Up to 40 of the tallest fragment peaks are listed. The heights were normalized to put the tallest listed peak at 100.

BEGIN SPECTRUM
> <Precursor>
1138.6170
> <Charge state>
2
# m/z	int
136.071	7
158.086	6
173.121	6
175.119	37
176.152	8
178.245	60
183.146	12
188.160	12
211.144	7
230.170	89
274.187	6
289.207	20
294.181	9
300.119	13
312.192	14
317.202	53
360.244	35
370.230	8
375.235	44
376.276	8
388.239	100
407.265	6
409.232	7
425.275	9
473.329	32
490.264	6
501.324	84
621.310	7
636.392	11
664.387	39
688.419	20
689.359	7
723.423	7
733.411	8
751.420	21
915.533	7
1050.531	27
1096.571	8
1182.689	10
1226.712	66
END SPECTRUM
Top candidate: [TMT6plex]-SALYSPSDPLTLLQADTVR
Assignment confidence: secure, 99%
Modifications: a TMT 6/10/11-plex tag on the N-terminus
Calculated mass: 2275.2263 Da
Error: -3.0 ppm
Share of listed intensity explained: 81%
Cleavages seen: 12 of 18
From protein: Sulfhydryl oxidase 1 (QSOX1, O00391)
Organism: Homo sapiens
Precursor neutral mass: 2275.219 Da
Order not fixed by the main ion series: P6-D8, P9-T11, Q14-A15
Peaks accounted for:
m/z 175.12: y1
m/z 211.14: internal PL
m/z 230.17: cleaved tag
m/z 274.19: y2
m/z 289.21: a1
m/z 294.18: internal PLT-H2O
m/z 300.12: internal PSD
m/z 312.19: internal PLT
m/z 317.20: b1
m/z 360.24: a2
m/z 370.23: b2-H2O
m/z 375.24: y3
m/z 388.24: b2
m/z 425.28: internal PLTL
m/z 473.33: a3
m/z 490.26: y4
m/z 501.32: b3
m/z 636.39: a4
m/z 664.39: b4
m/z 689.36: y6
m/z 723.42: a5
m/z 733.41: b5-H2O
m/z 751.42: b5
m/z 915.53: y8
m/z 1050.53: b8
m/z 1226.71: y11

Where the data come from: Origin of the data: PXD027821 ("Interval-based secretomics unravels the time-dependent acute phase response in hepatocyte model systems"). Organism(s): Homo sapiens. Conditions of this sample: material: secretome (cell culture supernatant). Digestion protease: trypsin. Data were collected on Q Exactive.